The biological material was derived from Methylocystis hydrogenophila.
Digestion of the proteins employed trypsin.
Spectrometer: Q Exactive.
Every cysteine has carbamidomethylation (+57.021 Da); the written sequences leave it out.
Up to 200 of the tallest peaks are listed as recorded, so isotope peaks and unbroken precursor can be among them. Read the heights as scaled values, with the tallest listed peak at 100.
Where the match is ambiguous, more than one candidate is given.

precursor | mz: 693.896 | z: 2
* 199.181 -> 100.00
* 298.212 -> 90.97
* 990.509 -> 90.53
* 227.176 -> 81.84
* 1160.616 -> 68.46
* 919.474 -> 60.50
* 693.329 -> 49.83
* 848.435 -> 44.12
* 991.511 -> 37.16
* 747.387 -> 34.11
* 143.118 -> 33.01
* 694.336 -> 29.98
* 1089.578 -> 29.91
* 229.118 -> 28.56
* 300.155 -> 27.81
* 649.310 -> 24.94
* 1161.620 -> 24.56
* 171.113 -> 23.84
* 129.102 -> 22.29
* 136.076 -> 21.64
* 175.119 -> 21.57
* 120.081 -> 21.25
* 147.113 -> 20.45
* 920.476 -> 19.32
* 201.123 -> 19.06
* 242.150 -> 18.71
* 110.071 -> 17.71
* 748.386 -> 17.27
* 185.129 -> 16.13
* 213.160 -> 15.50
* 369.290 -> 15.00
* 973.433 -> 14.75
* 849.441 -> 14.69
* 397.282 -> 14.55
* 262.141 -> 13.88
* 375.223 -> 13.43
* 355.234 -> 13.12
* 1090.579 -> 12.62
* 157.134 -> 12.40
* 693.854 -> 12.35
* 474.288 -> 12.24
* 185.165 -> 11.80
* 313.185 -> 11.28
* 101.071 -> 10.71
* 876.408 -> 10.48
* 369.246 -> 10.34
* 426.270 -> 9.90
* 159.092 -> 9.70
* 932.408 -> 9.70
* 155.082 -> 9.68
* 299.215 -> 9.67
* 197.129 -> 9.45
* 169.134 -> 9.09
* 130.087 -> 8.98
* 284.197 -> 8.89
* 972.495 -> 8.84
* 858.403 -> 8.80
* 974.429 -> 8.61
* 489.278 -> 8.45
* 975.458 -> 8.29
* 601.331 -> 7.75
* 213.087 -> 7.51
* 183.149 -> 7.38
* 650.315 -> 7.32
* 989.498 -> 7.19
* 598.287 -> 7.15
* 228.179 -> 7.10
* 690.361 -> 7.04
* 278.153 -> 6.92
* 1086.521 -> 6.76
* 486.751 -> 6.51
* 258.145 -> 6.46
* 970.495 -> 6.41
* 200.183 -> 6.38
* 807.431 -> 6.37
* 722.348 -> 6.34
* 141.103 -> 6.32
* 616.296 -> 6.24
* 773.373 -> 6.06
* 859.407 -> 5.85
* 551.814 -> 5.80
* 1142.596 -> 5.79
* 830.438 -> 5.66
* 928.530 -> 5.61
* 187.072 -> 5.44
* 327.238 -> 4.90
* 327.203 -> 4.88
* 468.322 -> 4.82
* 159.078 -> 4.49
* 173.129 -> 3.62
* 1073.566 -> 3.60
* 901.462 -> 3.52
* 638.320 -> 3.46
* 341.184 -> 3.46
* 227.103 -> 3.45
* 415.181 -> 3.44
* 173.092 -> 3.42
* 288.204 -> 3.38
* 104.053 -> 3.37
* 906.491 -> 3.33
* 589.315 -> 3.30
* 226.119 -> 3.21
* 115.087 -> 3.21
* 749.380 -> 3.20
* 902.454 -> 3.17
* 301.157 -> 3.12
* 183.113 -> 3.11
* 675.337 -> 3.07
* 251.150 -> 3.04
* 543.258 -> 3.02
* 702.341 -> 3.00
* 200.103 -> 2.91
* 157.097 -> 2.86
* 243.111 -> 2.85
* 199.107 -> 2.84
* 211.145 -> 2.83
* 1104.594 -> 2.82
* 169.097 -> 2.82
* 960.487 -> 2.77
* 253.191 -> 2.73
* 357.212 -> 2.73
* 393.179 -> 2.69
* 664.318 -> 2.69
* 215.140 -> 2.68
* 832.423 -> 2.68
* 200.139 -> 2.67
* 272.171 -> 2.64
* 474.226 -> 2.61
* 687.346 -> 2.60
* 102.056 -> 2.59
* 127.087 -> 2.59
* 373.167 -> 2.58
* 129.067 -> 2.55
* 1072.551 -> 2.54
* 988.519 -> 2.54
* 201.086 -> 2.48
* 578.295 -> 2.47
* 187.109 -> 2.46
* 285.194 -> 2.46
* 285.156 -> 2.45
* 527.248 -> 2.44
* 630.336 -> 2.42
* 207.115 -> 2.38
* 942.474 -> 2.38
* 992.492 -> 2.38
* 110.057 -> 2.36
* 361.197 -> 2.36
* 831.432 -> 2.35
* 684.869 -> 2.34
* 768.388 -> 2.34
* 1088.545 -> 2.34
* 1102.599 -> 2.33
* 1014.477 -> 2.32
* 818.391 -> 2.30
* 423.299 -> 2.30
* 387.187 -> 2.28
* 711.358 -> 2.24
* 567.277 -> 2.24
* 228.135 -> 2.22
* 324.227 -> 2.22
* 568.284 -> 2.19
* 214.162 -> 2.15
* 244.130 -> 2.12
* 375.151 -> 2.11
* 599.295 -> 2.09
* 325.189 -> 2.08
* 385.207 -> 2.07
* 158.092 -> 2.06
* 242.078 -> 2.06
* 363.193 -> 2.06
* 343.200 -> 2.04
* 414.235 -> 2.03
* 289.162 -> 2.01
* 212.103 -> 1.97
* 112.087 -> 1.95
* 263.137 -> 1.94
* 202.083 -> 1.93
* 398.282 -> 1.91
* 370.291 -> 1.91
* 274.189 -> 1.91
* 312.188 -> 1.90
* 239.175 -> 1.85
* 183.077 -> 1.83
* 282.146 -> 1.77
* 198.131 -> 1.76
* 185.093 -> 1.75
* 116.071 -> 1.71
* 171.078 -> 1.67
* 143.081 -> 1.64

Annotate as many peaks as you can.
115.087 (int. AA-CO) | 129.102 (y(1)-H2O) | 130.087 (y(1)-NH3) | 143.081 (int. AA) | 143.118 (int. AV-CO) | 147.113 (y(1)) | 155.082 (int. AT-H2O) | 157.134 (int. IA-CO) | 159.078 (int. TG) | 171.113 (int. AV) | 173.092 (int. AT) | 185.129 (int. IA) | 185.165 (int. VI-CO) | 199.181 (a(2)) | 200.183 (a(2) 13C) | 201.123 (int. ID-CO) | 213.160 (int. VI) | 214.162 (int. VI 13C) | 227.176 (b(2)) | 228.179 (b(2) 13C) | 229.118 (int. ID) | 242.150 (int. AVA) | 244.130 (y(2)-H2O) | 262.141 (y(2)) | 284.197 (int. IAV) | 298.212 (b(3)) | 299.215 (b(3) 13C) | 313.185 (int. AVAA) | 343.200 (int. VAAT) | 355.234 (int. IAVA) | 357.212 (y(3)-H2O) | 375.151 (int. TGTD) | 375.223 (y(3)) | 397.282 (b(4)) | 398.282 (b(4) 13C) | 468.322 (b(5)) | 474.288 (y(4)) | 486.751 (y(10)-H2O++) | 589.315 (y(5)) | 690.361 (y(6)) | 747.387 (y(7)) | 748.386 (y(7) 13C) | 848.435 (y(8)) | 849.441 (y(8) 13C) | 901.462 (y(9)-H2O) | 902.454 (y(9)-NH3) | 919.474 (y(9)) | 920.476 (y(9) 13C) | 972.495 (y(10)-H2O) | 990.509 (y(10)) | 991.511 (y(10) 13C) | 1072.551 (y(11)-NH3) | 1089.578 (y(11)) | 1090.579 (y(11) 13C) | 1142.596 (y(12)-H2O) | 1160.616 (y(12)) | 1161.620 (y(12) 13C)

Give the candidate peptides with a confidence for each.
LIAVAATGTDVIDK, 99%

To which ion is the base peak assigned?
That peak, m/z 199.181, is a(2): the first 2 residues (LI), charge 1+, minus CO.

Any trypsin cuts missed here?
No site was missed.

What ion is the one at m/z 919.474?
Identity of m/z 919.474: y(9) - the last 9 residues (ATGTDVIDK), charge 1+.